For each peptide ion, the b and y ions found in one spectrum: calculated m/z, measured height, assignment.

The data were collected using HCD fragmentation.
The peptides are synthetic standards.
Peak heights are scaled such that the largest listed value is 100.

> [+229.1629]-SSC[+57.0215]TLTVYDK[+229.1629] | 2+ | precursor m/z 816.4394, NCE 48
317.2022=79 = b1
376.2757=100 = y1
404.2343=50 = b2
491.3027=18 = y2
564.2649=85 = b3
654.3660=19 = y3
665.3126=87 = b4
753.4344=4 = y4
778.3967=41 = b5
854.4821=4 = y5
879.4443=19 = b6

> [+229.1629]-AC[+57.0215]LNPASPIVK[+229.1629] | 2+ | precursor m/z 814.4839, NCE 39
301.2073=38 = b1
376.2757=72 = y1
461.2380=67 = b2
475.3441=43 = y2
574.3220=39 = b3
588.4282=5 = y3
685.4810=78 = y4
688.3650=100 = b4
772.5130=29 = y5
785.4177=9 = b5
843.5501=7 = y6
856.4548=24 = b6
940.6029=47 = y7
943.4869=30 = b7
1040.5397=1 = b8
1054.6458=10 = y8
1153.6237=8 = b9
1167.7299=3 = y9
1252.6921=5 = b10
1327.7605=3 = y10

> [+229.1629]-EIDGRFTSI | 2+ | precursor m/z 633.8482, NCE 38
132.1019=7 = y1
219.1339=25 = y2
320.1816=2 = y3
359.2128=39 = b1
400.7268=34 = b5++
472.2969=18 = b2
474.2610=5 = b6++
524.7849=9 = b7++
568.3009=23 = b8++
587.3238=100 = b3
644.3453=11 = b4
680.3726=82 = y6
795.3995=11 = y7
908.4836=18 = y8

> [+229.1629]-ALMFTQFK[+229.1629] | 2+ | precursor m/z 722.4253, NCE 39
301.2073=100 = b1
376.2757=49 = y1
414.2914=83 = b2
523.3442=37 = y2
545.3318=56 = b3
651.4027=19 = y3
692.4003=25 = b4
752.4504=25 = y4
793.4479=14 = b5
899.5188=19 = y5
921.5065=11 = b6
1030.5593=13 = y6
1068.5750=5 = b7
1143.6433=9 = y7

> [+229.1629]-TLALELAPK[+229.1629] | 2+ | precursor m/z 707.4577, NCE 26
331.2179=15 = b1
376.2757=6 = y1
444.3019=18 = b2
473.3285=100 = y2
515.3391=26 = b3
544.3656=33 = y3
628.4232=23 = b4
657.4497=25 = y4
757.4657=34 = b5
786.4922=18 = y5
870.5498=26 = b6
899.5764=13 = y6
941.5869=46 = b7
970.6135=10 = y7
1083.6975=7 = y8

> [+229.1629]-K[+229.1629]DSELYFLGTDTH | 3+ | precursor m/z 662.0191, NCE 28
156.0768=100 = y1
257.1244=72 = y2
294.2177=2 = b1++
351.7312=38 = b2++
372.1514=8 = y3
395.2472=4 = b3++
459.7685=20 = b4++
473.1991=3 = y4
516.3105=25 = b5++
530.2205=13 = y5
597.8422=61 = b6++
643.3046=9 = y6
671.3764=93 = b7++
702.4550=3 = b2
727.9184=52 = b8++
756.4291=26 = b9++
790.3730=5 = y7
806.9530=11 = b10++
864.4664=95 = b11++
914.9903=35 = b12++
918.5297=2 = b4
953.4363=3 = y8
1031.6138=4 = b5
1066.5204=2 = y9
1194.6770=5 = b6
1282.5950=3 = y11
1341.7455=2 = b7

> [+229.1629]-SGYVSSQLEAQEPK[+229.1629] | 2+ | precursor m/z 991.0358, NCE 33
317.2022=7 = b1
374.2237=6 = b2
376.2757=8 = y1
473.3285=100 = y2
537.2870=22 = b3
602.3711=12 = y3
636.3555=20 = b4
723.3875=10 = b5
730.4297=7 = y4
801.4668=14 = y5
810.4195=6 = b6
930.5094=7 = y6
938.4781=13 = b7
1043.5934=5 = y7
1051.5621=8 = b8
1171.6520=2 = y8
1180.6047=11 = b9
1251.6418=5 = b10
1258.6841=3 = y9
1345.7161=5 = y10
1379.7004=5 = b11
1444.7845=1 = y11
1508.7430=8 = b12

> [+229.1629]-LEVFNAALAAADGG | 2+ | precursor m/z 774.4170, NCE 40
133.0608=8 = y2
248.0877=9 = y3
319.1248=2 = y4
343.2543=10 = b1
472.2969=37 = b2
571.3653=87 = b3
718.4337=57 = b4
832.4766=100 = b5
903.5137=68 = b6
974.5508=89 = b7
1087.6349=5 = b8
1158.6720=2 = b9

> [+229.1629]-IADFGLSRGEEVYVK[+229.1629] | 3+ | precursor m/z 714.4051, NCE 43
343.2543=52 = b1
376.2757=100 = y1
414.2914=21 = b2
475.3441=42 = y2
529.3184=92 = b3
545.3163=5 = b8++
604.8455=2 = y8++
638.4075=34 = y3
676.3867=11 = b4
702.8697=13 = b11++
733.4082=42 = b5
737.4759=13 = y4
752.4039=6 = b12++
806.9484=20 = y12++
833.9355=6 = b13++
846.4922=16 = b6
864.4619=2 = y13++
866.5185=7 = y5
883.4697=2 = b14++
899.9805=5 = y14++
933.5243=6 = b7
995.5611=3 = y6
1052.5825=8 = y7

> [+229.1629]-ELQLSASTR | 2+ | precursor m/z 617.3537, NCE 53
175.1190=72 = y1
276.1666=8 = y2
359.2128=100 = b1
363.1987=5 = y3
434.2358=6 = y4
472.2969=60 = b2
521.2678=7 = y5
600.3555=58 = b3
634.3519=4 = y6
713.4395=8 = b4
762.4105=1 = y7
800.4716=3 = b5
875.4945=2 = y8

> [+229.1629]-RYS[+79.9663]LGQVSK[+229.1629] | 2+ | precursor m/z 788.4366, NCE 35
376.2757=100 = y1
386.2713=96 = b1
463.3078=81 = y2
549.3347=29 = b2
562.3762=54 = y3
690.4348=8 = y4
747.4562=77 = y5
860.5403=65 = y6
886.4385=9 = b5
1014.4971=8 = b6
1027.5387=8 = y7
1113.5656=6 = b7